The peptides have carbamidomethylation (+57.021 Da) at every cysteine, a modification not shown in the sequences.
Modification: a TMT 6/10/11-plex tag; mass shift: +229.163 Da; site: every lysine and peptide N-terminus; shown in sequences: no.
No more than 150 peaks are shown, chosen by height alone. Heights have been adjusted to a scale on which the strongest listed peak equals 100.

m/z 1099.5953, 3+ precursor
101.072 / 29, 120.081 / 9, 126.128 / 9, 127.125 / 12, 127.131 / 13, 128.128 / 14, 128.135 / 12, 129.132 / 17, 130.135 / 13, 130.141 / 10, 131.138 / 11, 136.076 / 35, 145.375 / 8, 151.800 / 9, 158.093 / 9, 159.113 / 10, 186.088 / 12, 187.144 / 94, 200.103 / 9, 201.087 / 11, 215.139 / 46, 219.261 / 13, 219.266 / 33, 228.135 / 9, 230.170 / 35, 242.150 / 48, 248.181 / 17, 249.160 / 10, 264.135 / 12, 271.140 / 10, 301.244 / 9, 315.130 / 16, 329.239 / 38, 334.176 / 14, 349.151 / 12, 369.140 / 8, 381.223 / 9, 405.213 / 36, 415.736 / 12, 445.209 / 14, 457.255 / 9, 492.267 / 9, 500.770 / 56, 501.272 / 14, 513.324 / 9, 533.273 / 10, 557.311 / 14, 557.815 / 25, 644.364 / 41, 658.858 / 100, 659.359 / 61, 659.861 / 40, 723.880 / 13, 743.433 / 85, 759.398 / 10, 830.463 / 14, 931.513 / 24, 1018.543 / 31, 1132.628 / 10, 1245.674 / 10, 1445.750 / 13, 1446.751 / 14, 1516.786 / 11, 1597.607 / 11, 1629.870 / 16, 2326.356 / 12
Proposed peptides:
1) VPSMVSTSLNAEALQYLQGYLQAASVTLL: highly likely, 90%
Formula: C145[13C]4H243N34[15N]O46S
Cleavages seen: 11 of 28
Protein match: Exportin-2 (CSE1L, P55060)
Location: 943-971
Fragment assignments: 329.239 -> b1 | 513.324 -> b3 | 644.364 -> b4 | 743.433 -> b5 | 830.463 -> b6 | 931.513 -> b7 | 1018.543 -> b8 | 1245.674 -> b10 | 1445.750 -> b12 | 1516.786 -> b13 | 1629.870 -> b14 | 301.244 -> a1 | 271.140 -> int. QAA | 315.130 -> int. NAE | 334.176 -> int. GYL | 349.151 -> int. QGY | 405.213 -> int. LQY | 533.273 -> int. QYLQ | 101.072 -> Imm-Q | 136.076 -> Imm-Y | 230.170 -> cleaved tag | 126.128 -> tag reporter | 127.125 -> tag reporter | 127.131 -> tag reporter | 128.128 -> tag reporter | 128.135 -> tag reporter | 129.132 -> tag reporter | 130.135 -> tag reporter | 130.141 -> tag reporter | 131.138 -> tag reporter | 1446.751 -> b12 iso1

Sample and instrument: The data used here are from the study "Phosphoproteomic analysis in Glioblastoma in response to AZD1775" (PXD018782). Taxonomy: Homo sapiens. Cleavage enzyme: trypsin. The fragmentation method was HCD.